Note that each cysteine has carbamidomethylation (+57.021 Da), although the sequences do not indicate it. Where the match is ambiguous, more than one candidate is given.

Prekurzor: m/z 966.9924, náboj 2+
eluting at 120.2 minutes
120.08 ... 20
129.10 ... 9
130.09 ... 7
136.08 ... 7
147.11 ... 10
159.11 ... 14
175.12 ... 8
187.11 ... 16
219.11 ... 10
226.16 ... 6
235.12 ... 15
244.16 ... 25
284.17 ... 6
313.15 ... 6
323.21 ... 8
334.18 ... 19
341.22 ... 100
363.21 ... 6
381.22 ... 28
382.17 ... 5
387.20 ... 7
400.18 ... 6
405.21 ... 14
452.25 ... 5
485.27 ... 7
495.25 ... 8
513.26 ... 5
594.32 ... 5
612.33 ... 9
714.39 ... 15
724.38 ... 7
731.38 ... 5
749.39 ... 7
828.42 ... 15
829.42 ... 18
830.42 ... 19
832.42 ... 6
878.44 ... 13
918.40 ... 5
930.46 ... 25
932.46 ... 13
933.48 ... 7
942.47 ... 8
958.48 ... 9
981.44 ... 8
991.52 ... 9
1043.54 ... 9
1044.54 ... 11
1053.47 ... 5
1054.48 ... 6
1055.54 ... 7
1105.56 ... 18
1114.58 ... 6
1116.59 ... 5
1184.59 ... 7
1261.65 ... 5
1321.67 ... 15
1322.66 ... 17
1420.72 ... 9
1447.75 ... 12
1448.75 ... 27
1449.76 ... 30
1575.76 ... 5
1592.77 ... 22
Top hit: SPAGSIVHELNPNFQ(deam)PPK
How sure: possible
Other contenders: SPAGSIVHELNPN(deam)FQPPK (possible)
Source protein: Asparagine--tRNA ligase, cytoplasmic (NARS1, O43776)
Precursor neutral mass: 1931.970 Da
Fragment assignments for the first candidate: 147.11 is y1, 244.16 is y2, 341.22 is y3, 731.38 is y6, 828.42 is y7, 942.47 is y8, 1055.54 is y9, 1184.59 is y10, 1420.72 is y12, 313.15 is b4, 400.18 is b5, 513.26 is b6, 612.33 is b7, 749.39 is b8, 878.44 is b9, 991.52 is b10, 1105.56 is b11, 1592.77 is b15, 129.10 is y1-H2O, 130.09 is y1-NH3, 226.16 is y2-H2O, 323.21 is y3-H2O, 452.25 is y4-H2O, 830.42 is y15-H2O++, 382.17 is b5-H2O, 495.25 is b6-H2O, 594.32 is b7-H2O, 1575.76 is b15-NH3, 485.27 is a6, 958.48 is p-NH3++, 120.08 is immonium F

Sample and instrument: The biological source of the sample is Homo sapiens. The sample: run type: fraction series; strain: HEK293; material: cells; dose: 250 µg peptide; fraction: 06. Protease for the digest: trypsin. The fragments were produced by HCD.